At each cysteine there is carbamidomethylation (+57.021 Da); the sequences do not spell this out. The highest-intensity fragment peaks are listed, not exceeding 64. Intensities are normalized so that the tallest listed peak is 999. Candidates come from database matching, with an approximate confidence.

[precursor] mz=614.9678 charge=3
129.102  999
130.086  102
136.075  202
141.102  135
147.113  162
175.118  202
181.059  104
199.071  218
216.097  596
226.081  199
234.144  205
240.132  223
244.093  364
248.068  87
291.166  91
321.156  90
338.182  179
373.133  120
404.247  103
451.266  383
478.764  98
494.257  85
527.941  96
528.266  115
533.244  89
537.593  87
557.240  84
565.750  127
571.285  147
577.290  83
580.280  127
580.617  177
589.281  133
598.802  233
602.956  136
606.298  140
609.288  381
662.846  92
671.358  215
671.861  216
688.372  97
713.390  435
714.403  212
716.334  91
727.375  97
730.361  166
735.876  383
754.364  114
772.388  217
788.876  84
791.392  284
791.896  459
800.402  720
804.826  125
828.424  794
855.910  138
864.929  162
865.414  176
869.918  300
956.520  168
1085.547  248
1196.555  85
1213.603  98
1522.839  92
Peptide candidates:
* NEEEKQEKDVYLYR | 99%
Modified residues: none
Theoretical neutral mass: 1841.8796 Da
Mass error: +1.1 ppm
Backbone bonds with an ion: 12 of 13
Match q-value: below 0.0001
Source protein: Coatomer subunit epsilon (cope-1, O62246)
Protein positions: 31-44
Peak assignments:
m/z 136.075: immonium Y
m/z 175.118: y1+
m/z 216.097: a2+
m/z 226.081: b2-H2O+
m/z 244.093: b2+
m/z 321.156: y2-NH3+
m/z 338.182: y2+
m/z 373.133: b3+
m/z 451.266: y3+
m/z 478.764: y7++
m/z 557.240: b9-NH3++
m/z 565.750: b9++
m/z 598.802: y9-NH3++
m/z 609.288: prec-NH3+++
m/z 662.846: y10-NH3++
m/z 671.358: y10++
m/z 671.861: y10++ isotope
m/z 713.390: y5+
m/z 727.375: y11-NH3++
m/z 735.876: y11++
m/z 791.392: y12-H2O++
m/z 791.896: y12-NH3++
m/z 800.402: y12++
m/z 828.424: y6+
m/z 855.910: y13-H2O++
m/z 864.929: y13++
m/z 956.520: y7+
m/z 1085.547: y8+
m/z 1213.603: y9+

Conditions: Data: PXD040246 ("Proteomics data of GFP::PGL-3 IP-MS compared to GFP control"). The analysed material came from Caenorhabditis elegans. Conditions of this sample: material: embryos; treatment: heat stress (26 °C); extract: GFP-Trap immunoprecipitation. Digestion of the proteins employed trypsin. Acquired on Orbitrap Exploris 480 with HCD.